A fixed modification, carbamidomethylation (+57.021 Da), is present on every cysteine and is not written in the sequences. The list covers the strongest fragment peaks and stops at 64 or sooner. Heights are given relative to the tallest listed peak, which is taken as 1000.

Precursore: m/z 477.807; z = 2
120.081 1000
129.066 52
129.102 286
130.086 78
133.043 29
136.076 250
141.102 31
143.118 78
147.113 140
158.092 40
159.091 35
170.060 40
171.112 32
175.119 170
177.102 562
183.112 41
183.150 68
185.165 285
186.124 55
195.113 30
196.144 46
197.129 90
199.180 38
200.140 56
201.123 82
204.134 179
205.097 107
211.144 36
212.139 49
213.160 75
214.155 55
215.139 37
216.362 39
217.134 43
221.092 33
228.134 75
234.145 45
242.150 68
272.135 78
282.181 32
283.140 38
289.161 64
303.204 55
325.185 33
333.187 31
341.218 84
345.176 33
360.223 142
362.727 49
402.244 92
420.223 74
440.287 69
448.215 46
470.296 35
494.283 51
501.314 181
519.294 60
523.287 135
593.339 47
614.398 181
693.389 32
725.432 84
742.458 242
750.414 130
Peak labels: a2 (185.165), y6 (742.458), y5 (614.398), y4 (501.314), y1 (175.119), y3 (402.244), y6-NH3 (725.432), b3 (341.218), y2-NH3 (272.135), b2 (213.160), internal IVIN (440.287), y2 (289.161), y1-NH3 (158.092)
Assignment: VIQIVINR (99%)
Mods: none
Calculated monoisotopic mass: 953.6022 Da
Matched intensity: 25%
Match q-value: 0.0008
From protein: AP-2 complex subunit alpha-2 (Ap2a2, P17427)
Residues: 464-471
Protein's organism: Mus musculus
Observed mass: 953.599 Da
Order not fixed by the main ion series: V1-I2

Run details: The specimen is from Mus musculus. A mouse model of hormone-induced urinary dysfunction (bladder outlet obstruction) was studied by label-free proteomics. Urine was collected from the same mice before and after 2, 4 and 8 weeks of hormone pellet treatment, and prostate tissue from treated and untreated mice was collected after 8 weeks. Conditions of this sample: material: prostate; treatment: untreated; time: 8 weeks. Enzymatic digestion was performed using trypsin. The peptide ions were fragmented by HCD; the mass spectrometer was Q Exactive.